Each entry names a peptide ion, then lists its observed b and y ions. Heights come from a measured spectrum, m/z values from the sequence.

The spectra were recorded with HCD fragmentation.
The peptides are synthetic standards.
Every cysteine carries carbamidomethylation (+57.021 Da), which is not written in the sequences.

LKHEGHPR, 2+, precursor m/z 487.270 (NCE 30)
175.1190 7 y_1
242.1863 10 b_2
272.1717 9 y_2
366.6805 100 y_6^2
379.2452 2 b_3
409.2306 2 y_3
430.7279 18 y_7^2
466.2521 19 y_4
508.2878 1 b_4
595.2947 25 y_5
702.3682 4 b_6
732.3536 45 y_6

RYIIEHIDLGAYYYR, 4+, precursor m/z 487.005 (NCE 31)
175.1190 12 y_1
251.1264 5 y_3^2
332.6581 7 y_4^2
338.1823 37 y_2
406.7243 34 b_6^2
433.2558 2 b_3
463.2664 11 b_7^2
501.2456 76 y_3
520.7798 79 b_8^2
546.3398 3 b_4
577.3218 18 b_9^2
605.8326 100 b_10^2
641.3511 32 b_11^2
664.3090 28 y_4
675.3824 16 b_5
735.3461 5 y_5
792.3675 2 y_6
812.4413 14 b_6
925.5254 2 b_7
1040.5524 1 b_8

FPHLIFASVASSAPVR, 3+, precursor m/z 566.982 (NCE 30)
175.1190 8 y_1
186.1237 7 y_3^2
221.6423 1 y_4^2
245.1284 2 b_2
308.6743 3 y_6^2
371.2401 34 y_3
382.1874 3 b_3
413.7342 1 b_7^2
442.2773 28 y_4
457.2502 5 b_8^2
495.2714 6 b_4
506.7844 2 b_9^2
529.3093 52 y_5
542.3029 1 b_10^2
608.3555 16 b_5
616.3413 100 y_6
687.3784 85 y_7
713.3799 3 b_14^2
755.4239 7 b_6
776.4357 3 y_15^2
786.4468 5 y_8
826.4610 13 b_7
873.4789 4 y_9
913.4930 33 b_8
1012.5615 9 b_9
1083.5986 3 b_10

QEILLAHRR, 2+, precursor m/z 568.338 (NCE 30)
175.1190 100 y_1
258.1085 39 b_2
371.1925 22 b_3
439.7878 54 y_7^2
468.2790 6 y_3
504.3091 7 y_8^2
652.4001 7 y_5
668.3978 9 b_6
765.4842 9 y_6
961.5578 27 b_8

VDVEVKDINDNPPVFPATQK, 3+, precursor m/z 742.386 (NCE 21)
147.1128 2 y_1
215.1026 8 b_2
272.6581 1 y_5^2
275.1714 1 y_2
314.1711 4 b_3
346.1923 1 y_6^2
376.2191 1 y_3
443.2137 6 b_4
447.2562 1 y_4
492.7793 100 y_9^2
506.7691 1 b_9^2
542.2820 6 b_5
544.3090 10 y_5
549.8007 4 y_10^2
564.2826 6 b_10^2
607.3142 3 y_11^2
621.3041 14 b_11^2
664.3357 1 y_12^2
669.8304 5 b_12^2
691.3774 9 y_6
718.3568 1 b_13^2
720.8777 1 y_13^2
767.8910 1 b_14^2
785.4039 1 b_7
790.4457 3 y_7
841.4252 1 b_15^2
842.4387 3 y_15^2
887.4985 44 y_8
891.9729 2 y_16^2
898.4880 3 b_8
956.4942 4 y_17^2
984.5513 18 y_9
1006.0284 4 y_18^2
1012.5309 2 b_9
1063.5419 2 y_19^2
1098.5942 1 y_10
1127.5579 5 b_10
1241.6008 21 b_11

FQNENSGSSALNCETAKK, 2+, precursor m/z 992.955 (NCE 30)
276.1343 100 b_2
519.2198 22 b_4
733.8488 26 y_14^2
736.3658 36 y_6
850.4088 69 y_7
855.3916 64 y_16^2
963.4928 26 y_8
1121.5619 38 y_10
1265.6155 76 y_12
1352.6475 94 y_13
1466.6904 66 y_14
1595.7330 30 y_15

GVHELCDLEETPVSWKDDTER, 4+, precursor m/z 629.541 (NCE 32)
157.0972 6 b_2
175.1190 24 y_1
212.1030 3 b_4^2
268.6450 3 b_5^2
294.1561 12 b_3
304.1616 2 y_2
348.6603 7 b_6^2
382.1827 3 y_6^2
405.2092 17 y_3
406.1738 24 b_7^2
411.5350 19 y_10^3
423.1987 23 b_4
445.2176 4 y_11^3
462.7158 9 b_8^2
475.2223 5 y_7^2
518.7383 28 y_8^2
520.2361 13 y_4
527.2371 3 b_9^2
536.2827 25 b_5
568.2725 13 y_9^2
616.7990 100 y_10^2
635.2631 18 y_5
667.3228 41 y_11^2
696.3134 8 b_6
731.8441 27 y_12^2
763.3581 18 y_6
796.3654 29 y_13^2
811.3403 51 b_7
924.4244 13 b_8
949.4374 9 y_7
1036.4694 23 y_8
1053.4669 5 b_9
1135.5378 4 y_9
1182.5095 2 b_10
1232.5906 8 y_10

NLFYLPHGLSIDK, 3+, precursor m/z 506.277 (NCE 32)
147.1128 25 y_1
228.1343 22 b_2
262.1397 19 y_2
375.2027 12 b_3
385.2138 48 y_7^2
433.7402 93 y_8^2
462.2558 12 y_4
490.2822 23 y_9^2
571.8033 18 b_10^2
571.8138 18 y_10^2
575.3399 10 y_5
632.3614 48 y_6
645.3481 16 y_11^2
701.8901 1 y_12^2
769.4203 23 y_7
866.4730 100 y_8
979.5571 13 y_9
1142.6205 3 y_10

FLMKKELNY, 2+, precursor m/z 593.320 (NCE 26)
182.0812 15 y_1
261.1598 78 b_2
296.1241 22 y_2
392.2002 5 b_3
397.7240 1 y_6^2
409.2082 3 y_3
445.7621 5 b_7^2
463.2442 46 y_7^2
502.7835 29 b_8^2
519.7863 44 y_8^2
520.2952 21 b_4
538.2507 1 y_4
648.3901 4 b_5
666.3457 22 y_5
777.4327 18 b_6
794.4407 36 y_6
890.5168 30 b_7
925.4811 100 y_7
1004.5598 6 b_8
1038.5652 7 y_8

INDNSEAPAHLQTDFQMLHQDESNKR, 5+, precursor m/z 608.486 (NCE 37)
175.1190 66 y_1
228.1343 35 b_2
252.6481 6 y_4^2
303.2139 13 y_2
317.1694 4 y_5^2
338.4968 2 y_8^3
343.1612 15 b_3
376.1915 2 y_9^3
417.2568 8 y_3
438.7121 5 y_7^2
457.2041 6 b_4
504.2889 32 y_4
507.2416 100 y_8^2
511.5807 2 y_12^3
544.2361 6 b_5
563.7836 21 y_9^2
626.2917 3 y_15^3
629.3038 31 y_10^2
633.3315 53 y_5
673.2787 2 b_6
693.3331 8 y_11^2
709.6727 25 y_17^3
733.3517 7 y_18^3
748.3584 69 y_6
765.7027 26 y_19^3
766.8674 30 y_12^2
789.3817 15 y_20^3
824.3808 15 y_13^2
827.3788 2 b_15^2
841.3687 4 b_8
861.4066 6 y_22^3
874.9047 17 y_14^2
876.4170 87 y_7
912.4058 2 b_9
938.9340 19 y_15^2
995.4760 29 y_16^2
1013.4704 74 b_18^2
1013.4759 74 y_8
1064.0055 8 y_17^2
1099.5240 4 y_18^2
1126.5599 25 y_9
1148.0504 3 y_19^2
1257.6005 15 y_10
1368.6013 3 b_24^2
1385.6591 5 y_11
1532.7274 4 y_12